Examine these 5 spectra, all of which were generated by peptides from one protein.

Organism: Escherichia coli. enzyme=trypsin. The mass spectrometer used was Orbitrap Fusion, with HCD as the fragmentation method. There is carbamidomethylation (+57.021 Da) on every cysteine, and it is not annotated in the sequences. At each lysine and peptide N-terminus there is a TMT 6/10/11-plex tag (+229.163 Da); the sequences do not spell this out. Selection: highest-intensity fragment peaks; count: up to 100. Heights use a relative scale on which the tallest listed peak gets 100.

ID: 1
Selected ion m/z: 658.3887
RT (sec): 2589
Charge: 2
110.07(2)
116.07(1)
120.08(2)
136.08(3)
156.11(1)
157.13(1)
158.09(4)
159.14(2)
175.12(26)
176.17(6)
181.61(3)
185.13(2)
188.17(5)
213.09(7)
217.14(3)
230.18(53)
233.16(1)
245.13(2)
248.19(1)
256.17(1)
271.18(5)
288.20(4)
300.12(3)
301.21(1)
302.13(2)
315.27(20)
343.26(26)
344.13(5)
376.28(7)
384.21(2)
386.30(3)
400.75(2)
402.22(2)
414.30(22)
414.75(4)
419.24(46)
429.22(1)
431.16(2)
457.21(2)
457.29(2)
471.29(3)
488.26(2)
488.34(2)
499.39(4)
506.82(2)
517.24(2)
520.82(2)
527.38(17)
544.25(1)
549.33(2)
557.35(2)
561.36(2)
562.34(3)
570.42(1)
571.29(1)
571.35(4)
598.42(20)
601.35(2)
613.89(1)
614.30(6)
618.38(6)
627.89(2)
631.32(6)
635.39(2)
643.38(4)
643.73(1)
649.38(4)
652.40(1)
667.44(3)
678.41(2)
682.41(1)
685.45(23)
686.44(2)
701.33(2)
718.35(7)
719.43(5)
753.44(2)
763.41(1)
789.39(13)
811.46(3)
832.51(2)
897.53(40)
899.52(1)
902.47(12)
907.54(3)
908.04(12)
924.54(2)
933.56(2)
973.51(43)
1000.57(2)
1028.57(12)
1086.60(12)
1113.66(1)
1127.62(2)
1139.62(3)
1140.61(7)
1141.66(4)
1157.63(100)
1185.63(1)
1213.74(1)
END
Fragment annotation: y(1) = 175.12 | y(2) = 288.20 | y(3) = 419.24 | y(5) = 631.32 | y(6) = 718.35 | y(7) = 789.39 | y(8) = 902.47 | y(9) = 973.51 | b(1) = 343.26 | b(2) = 414.30 | b(3) = 527.38 | b(4) = 598.42 | b(5) = 685.45 | b(7) = 897.53 | b(8) = 1028.57 | b(9) = 1141.66 | y(1)-NH3 = 158.09 | y(2)-NH3 = 271.18 | y(3)-NH3 = 402.22 | y(4)-NH3 = 517.24 | y(5)-NH3 = 614.30 | y(6)-NH3 = 701.33 | b(5)-H2O = 667.44 | a(1) = 315.27 | a(2) = 386.30 | a(3) = 499.39 | a(8) = 1000.57 | a(9) = 1113.66 | p-H2O++ = 649.38 | internal AL-CO = 157.13 | internal AL = 185.13 | internal PD = 213.09 | internal MI-CO = 217.14 | internal MI = 245.13 | internal ALA = 256.17 | internal SPD = 300.12 | internal PDM = 344.13 | internal SPDM = 431.16 | internal PDMI = 457.21
Peptide matches:
1. IALASPDMIR (almost certain)

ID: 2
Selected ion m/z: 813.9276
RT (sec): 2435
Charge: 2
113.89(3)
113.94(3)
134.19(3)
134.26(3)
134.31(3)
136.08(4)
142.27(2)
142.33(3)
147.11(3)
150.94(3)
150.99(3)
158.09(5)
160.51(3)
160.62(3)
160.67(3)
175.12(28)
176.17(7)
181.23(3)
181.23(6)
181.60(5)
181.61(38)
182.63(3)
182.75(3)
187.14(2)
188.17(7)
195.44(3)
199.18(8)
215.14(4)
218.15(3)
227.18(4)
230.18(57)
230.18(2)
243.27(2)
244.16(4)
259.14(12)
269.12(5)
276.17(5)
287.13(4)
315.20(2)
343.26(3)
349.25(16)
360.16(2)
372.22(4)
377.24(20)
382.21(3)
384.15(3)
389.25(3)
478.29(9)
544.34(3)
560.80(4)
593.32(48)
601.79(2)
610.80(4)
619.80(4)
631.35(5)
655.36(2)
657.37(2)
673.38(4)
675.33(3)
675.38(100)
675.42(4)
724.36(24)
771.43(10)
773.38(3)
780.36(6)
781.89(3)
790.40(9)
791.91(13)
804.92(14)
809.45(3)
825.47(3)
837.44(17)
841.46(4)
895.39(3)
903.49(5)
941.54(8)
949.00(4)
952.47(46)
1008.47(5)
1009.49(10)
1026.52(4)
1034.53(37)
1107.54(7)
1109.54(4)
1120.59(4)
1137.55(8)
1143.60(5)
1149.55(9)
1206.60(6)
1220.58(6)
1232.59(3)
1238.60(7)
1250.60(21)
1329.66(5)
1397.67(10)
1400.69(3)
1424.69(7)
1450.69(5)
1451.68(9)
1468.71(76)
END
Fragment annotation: y(1) = 175.12 | y(2) = 276.17 | y(3) = 389.25 | y(6) = 675.38 | y(7) = 790.40 | y(8) = 903.49 | y(9) = 1034.53 | y(10) = 1149.55 | y(11) = 1250.60 | b(1) = 377.24 | b(2) = 478.29 | b(3) = 593.32 | b(4) = 724.36 | b(5) = 837.44 | b(6) = 952.47 | b(7) = 1009.49 | b(8) = 1137.55 | b(9) = 1238.60 | y(1)-NH3 = 158.09 | y(2)-NH3 = 259.14 | y(3)-NH3 = 372.22 | y(6)-H2O = 657.37 | y(7)-NH3 = 773.38 | y(11)-H2O = 1232.59 | b(9)-H2O = 1220.58 | a(1) = 349.25 | a(5) = 809.45 | a(8) = 1109.54 | p-H2O++ = 804.92 | internal TI-CO = 187.14 | internal TI = 215.14 | internal GQT-H2O = 269.12 | internal GQT = 287.13 | internal DMI = 360.16
Peptide matches:
1. FTDMIDGQTITR (almost certain)

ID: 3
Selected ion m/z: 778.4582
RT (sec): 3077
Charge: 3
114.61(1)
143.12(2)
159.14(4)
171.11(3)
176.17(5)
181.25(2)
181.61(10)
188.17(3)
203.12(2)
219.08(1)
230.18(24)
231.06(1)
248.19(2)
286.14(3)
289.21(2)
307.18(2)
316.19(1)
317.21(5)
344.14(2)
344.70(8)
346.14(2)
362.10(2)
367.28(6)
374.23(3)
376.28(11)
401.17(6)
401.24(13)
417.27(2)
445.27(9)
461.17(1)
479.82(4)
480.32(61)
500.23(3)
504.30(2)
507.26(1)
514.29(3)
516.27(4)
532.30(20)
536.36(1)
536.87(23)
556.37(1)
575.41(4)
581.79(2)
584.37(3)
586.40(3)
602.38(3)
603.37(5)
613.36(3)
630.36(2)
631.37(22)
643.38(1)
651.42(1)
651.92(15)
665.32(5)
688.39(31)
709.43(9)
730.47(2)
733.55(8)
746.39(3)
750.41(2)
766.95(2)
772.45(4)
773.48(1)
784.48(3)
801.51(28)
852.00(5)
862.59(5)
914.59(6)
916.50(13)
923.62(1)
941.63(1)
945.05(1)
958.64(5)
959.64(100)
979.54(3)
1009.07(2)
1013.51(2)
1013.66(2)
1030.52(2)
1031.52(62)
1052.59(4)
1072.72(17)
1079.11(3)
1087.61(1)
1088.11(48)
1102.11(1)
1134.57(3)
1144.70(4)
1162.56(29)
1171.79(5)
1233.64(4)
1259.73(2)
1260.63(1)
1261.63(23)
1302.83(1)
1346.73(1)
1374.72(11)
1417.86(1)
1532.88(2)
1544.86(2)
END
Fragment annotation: y(1) = 376.28 | y(2) = 733.55 | y(2)++ = 367.28 | y(3) = 862.59 | y(4) = 959.64 | y(4)++ = 480.32 | y(5) = 1072.72 | y(5)++ = 536.87 | y(6) = 1171.79 | y(6)++ = 586.40 | y(7) = 1302.83 | y(7)++ = 651.92 | y(8) = 1417.86 | y(8)++ = 709.43 | y(9) = 1532.88 | y(9)++ = 766.95 | y(11)++ = 852.00 | y(13)++ = 945.05 | y(15)++ = 1009.07 | b(1) = 317.21 | b(2) = 374.23 | b(3) = 445.27 | b(4) = 532.30 | b(5) = 631.37 | b(6) = 688.39 | b(8) = 916.50 | b(9) = 1031.52 | b(10) = 1162.56 | b(11) = 1261.63 | b(12) = 1374.72 | b(15)++ = 979.54 | y(4)-H2O = 941.63 | b(4)-H2O = 514.29 | b(5)-H2O = 613.36 | b(9)-H2O = 1013.51 | a(1) = 289.21 | a(3) = 417.27 | a(4) = 504.30 | a(5) = 603.37 | a(10) = 1134.57 | a(11) = 1233.64 | a(12) = 1346.73 | p-H2O+++ = 772.45 | internal GI-CO = 143.12 | internal GI = 171.11 | internal PEK = 584.37
Peptide matches:
1. SGASVGIDDMVIPEKK (almost certain)

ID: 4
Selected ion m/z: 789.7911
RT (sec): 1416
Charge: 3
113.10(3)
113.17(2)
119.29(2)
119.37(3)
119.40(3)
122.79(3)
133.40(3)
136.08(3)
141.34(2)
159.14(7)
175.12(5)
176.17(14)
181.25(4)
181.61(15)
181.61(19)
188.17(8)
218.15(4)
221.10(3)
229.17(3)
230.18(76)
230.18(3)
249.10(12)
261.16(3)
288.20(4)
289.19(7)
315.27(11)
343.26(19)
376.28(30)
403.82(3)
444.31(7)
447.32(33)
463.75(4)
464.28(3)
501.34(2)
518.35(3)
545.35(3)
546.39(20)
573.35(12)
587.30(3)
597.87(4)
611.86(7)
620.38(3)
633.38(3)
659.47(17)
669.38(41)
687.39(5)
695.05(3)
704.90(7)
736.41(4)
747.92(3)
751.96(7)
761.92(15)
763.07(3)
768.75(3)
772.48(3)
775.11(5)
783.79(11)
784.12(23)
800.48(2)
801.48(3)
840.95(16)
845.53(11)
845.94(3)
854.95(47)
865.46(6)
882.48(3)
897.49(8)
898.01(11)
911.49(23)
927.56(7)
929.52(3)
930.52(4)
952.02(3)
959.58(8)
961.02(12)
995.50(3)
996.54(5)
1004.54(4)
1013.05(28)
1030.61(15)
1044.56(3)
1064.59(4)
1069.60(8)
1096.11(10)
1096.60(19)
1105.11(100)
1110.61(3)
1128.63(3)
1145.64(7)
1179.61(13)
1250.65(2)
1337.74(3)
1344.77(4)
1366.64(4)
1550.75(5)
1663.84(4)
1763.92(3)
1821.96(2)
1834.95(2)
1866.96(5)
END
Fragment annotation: y(1) = 376.28 | y(2) = 447.32 | y(3) = 546.39 | y(4) = 659.47 | y(6) = 845.53 | y(7) = 959.58 | y(8) = 1030.61 | y(9) = 1145.64 | y(10)++ = 751.96 | y(12)++ = 898.01 | y(14)++ = 1013.05 | b(1) = 343.26 | b(2) = 444.31 | b(3) = 573.35 | b(4) = 736.41 | b(5) = 865.46 | b(6)++ = 611.86 | b(7) = 1337.74 | b(7)++ = 669.38 | b(8)++ = 704.90 | b(9)++ = 761.92 | b(11)++ = 854.95 | b(12) = 1821.96 | b(12)++ = 911.49 | b(13)++ = 961.02 | b(14)++ = 996.54 | y(9)-NH3 = 1128.63 | y(14)-NH3++ = 1004.54 | b(11)-H2O++ = 845.94 | b(13)-H2O++ = 952.02 | a(1) = 315.27 | a(3) = 545.35 | p-H2O+++ = 783.79 | p-NH3+++ = 784.12 | imm. Y = 136.08
Peptide matches:
1. ITEYEKDANGELVAK (almost certain)

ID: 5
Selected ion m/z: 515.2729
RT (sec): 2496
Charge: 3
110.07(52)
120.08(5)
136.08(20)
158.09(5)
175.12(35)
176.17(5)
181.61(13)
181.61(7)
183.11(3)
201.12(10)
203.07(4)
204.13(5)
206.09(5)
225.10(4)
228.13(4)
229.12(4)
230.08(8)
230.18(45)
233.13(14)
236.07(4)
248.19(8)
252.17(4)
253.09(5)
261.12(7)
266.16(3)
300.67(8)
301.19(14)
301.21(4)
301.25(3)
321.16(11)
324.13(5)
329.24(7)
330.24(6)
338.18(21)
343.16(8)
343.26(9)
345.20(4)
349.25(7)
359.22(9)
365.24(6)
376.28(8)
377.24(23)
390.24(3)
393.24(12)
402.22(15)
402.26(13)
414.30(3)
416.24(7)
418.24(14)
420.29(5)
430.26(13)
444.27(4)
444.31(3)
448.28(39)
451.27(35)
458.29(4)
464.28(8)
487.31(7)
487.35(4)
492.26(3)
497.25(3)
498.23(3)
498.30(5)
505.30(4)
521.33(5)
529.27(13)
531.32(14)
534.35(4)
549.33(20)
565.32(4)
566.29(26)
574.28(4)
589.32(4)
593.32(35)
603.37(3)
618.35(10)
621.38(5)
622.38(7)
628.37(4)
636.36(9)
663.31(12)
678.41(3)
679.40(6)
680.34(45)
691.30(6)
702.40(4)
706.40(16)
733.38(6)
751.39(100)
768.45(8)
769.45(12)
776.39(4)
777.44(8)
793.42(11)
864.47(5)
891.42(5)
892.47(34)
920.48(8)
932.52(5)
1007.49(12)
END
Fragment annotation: y(1) = 175.12 | y(2) = 338.18 | y(3) = 451.27 | y(4) = 566.29 | y(5) = 680.34 | y(6) = 793.42 | b(1) = 377.24 | b(2) = 448.28 | b(3) = 549.33 | b(4) = 636.36 | b(5) = 751.39 | b(6) = 864.47 | y(1)-NH3 = 158.09 | y(2)-NH3 = 321.16 | y(5)-NH3 = 663.31 | y(6)-NH3 = 776.39 | y(7)-NH3 = 891.42 | b(3)-H2O = 531.32 | b(4)-H2O = 618.35 | b(5)-H2O = 733.38 | a(1) = 349.25 | a(2) = 420.29 | a(3) = 521.33 | internal DL-CO = 201.12 | internal SD = 203.07 | internal LN = 228.13 | internal DL = 229.12 | internal ND = 230.08 | internal DLN = 343.16 | imm. F = 120.08 | imm. Y = 136.08
Peptide matches:
1. FATSDLNDLYR (almost certain)

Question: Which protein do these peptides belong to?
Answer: DNA-directed RNA polymerase subunit beta' (rpoC, P0A8T8).

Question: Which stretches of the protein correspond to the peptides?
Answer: IALASPDMIR (22-31), FATSDLNDLYR (260-270), ITEYEKDANGELVAK (552-566), SGASVGIDDMVIPEKK (635-650), FTDMIDGQTITR (1037-1048).

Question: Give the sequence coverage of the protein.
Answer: The coverage comes to 64 of 1407 residues, or 5%.